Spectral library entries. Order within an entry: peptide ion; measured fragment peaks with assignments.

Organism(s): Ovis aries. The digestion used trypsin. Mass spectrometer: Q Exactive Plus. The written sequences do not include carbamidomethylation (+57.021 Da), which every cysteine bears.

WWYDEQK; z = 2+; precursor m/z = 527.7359
74.061 6
84.045 17 immonium E-H2O
84.081 26 immonium K-NH3
86.097 100
101.071 13 immonium Q
102.055 11 immonium E
104.053 11
110.072 39
120.081 31
129.066 5
129.102 32 y1-H2O
130.065 54
130.086 9 y1-NH3
132.081 15
136.076 31 immonium Y
143.118 8
147.113 17 y1
157.133 4
159.091 65 immonium W
170.060 19
173.128 5
175.087 4
175.119 14
183.113 4
185.165 6
187.087 8
187.106 8
199.180 10
201.123 5
210.026 4
214.097 24
223.155 5
227.175 5
235.107 21
239.114 4
240.134 6
245.076 7
251.149 7
255.149 5
257.161 9 y2-H2O
258.144 15 y2-NH3
263.103 4
272.176 8
275.171 13 y2
279.097 6
328.144 5
345.172 8 a2
356.138 4
369.176 5
386.203 10 y3-H2O
404.214 5 y3
406.185 5
431.239 4
442.277 4
487.298 4
505.173 4
519.240 8 y4
592.268 5
681.330 5
682.300 15 y5
686.342 4
739.332 4
815.380 5
868.378 6 y6
Assignment confidence: secure, 99%

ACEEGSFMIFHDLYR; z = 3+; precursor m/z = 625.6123
130.087 6
136.076 17 immonium Y
143.118 37
147.113 7
159.113 57
171.113 13
173.129 6
175.119 18 y1
185.092 10
186.123 5
187.108 14
197.129 5
204.080 6 a2
213.087 7
215.049 8
217.134 11
226.119 11
232.075 9 b2
241.081 5
273.156 4
274.120 5
280.166 4
286.139 6
293.189 7
298.177 5
389.181 11
402.270 6
451.266 12 y3
481.776 8
482.267 5
488.318 11
517.300 5
520.222 7
566.293 12 y4
568.346 9
585.372 100
619.286 7
631.387 4
661.330 11
684.445 26
703.352 19 y5
717.414 17
718.417 24
719.432 6
743.435 7
792.365 7
797.525 38
847.430 15
850.420 37 y6
864.479 7
865.487 20
891.435 7
896.592 19
961.535 5
962.542 21
963.514 27 y7
978.469 15
1027.633 10
1028.650 5
1077.548 20
1094.548 14 y8
1190.687 11
1242.615 4
1415.816 14
Assignment confidence: secure, 99%

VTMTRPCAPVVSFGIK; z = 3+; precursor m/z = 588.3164
128.107 63
129.102 73 y1-H2O
130.086 69 y1-NH3
136.076 27
138.091 16
141.102 18
143.118 22
147.113 100 y1
169.097 22
169.133 23
173.128 84 a2
175.119 23
183.113 15 b2-H2O
186.123 58
197.128 17
201.123 56 b2
205.100 15
214.118 21
246.181 16
260.197 22 y2
268.165 15 APV internal
292.129 23 SFG internal
317.218 44 y3
363.188 21
464.287 38 y4
512.321 20
513.333 14
551.320 52 y5
630.345 71
650.387 50 y6
663.324 17
666.394 25
716.393 29 y13++
717.302 19
732.388 27
737.431 41
749.450 18 y7
781.912 68 y14++
782.413 76 y14++ M+1
808.467 53
817.397 46
818.382 41
832.436 71 y15++
846.512 39 y8
847.389 32
858.457 33
889.438 31
902.487 34
913.438 23
917.412 19
930.483 45
960.499 63
1001.561 28
1012.504 18
1014.489 27 b9
1022.567 20
1029.551 15
1099.539 15
1113.553 23 b10
1174.628 26 y11
1303.631 35
1388.720 20
1404.675 23
1489.755 15
Assignment confidence: secure, 99%

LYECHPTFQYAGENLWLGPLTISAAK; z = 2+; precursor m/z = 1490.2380
218.149 14 y2
240.133 12
277.153 12 b2
289.188 11 y3
294.181 20
298.097 10 CH internal
351.202 15
376.218 53 y4
406.195 11 b3
461.247 12
464.287 12
474.235 11 PTFQ internal
482.297 9
489.303 21 y5
566.230 14 b4
590.351 31 y6
612.282 11
675.288 54 a5
703.286 53 b5
800.336 11 b6
800.485 42 y8
856.368 11
857.361 9
857.509 100 y9
901.382 17 b7
970.593 40 y10
1020.447 10
1048.450 21 b8
1148.514 11 a9
1156.667 23 y11
1176.516 34 b9
1193.527 32
1280.556 19
1339.578 18 b10
1341.563 10
1382.615 9 a11
1383.810 9 y13
1410.627 28 b11
1467.649 17 b12
1480.669 9
1481.699 12 prec-NH3++
1569.868 12 y15
1596.688 20 b13
1641.828 9
1710.708 19 b14
1795.821 12 a15
1796.799 11
1797.841 9
1803.978 14 y17
1804.938 15
1823.809 38 b15
1824.787 31
1981.892 13 a16
1992.855 11 b16-NH3
1993.914 10
2009.901 35 b16
2105.899 9
2122.953 41 b17
2179.974 29 b18
2182.014 18
2277.173 27 y21
2280.166 11
2473.143 10 b21-H2O
2474.106 12 b21-NH3
Assignment confidence: secure, 99%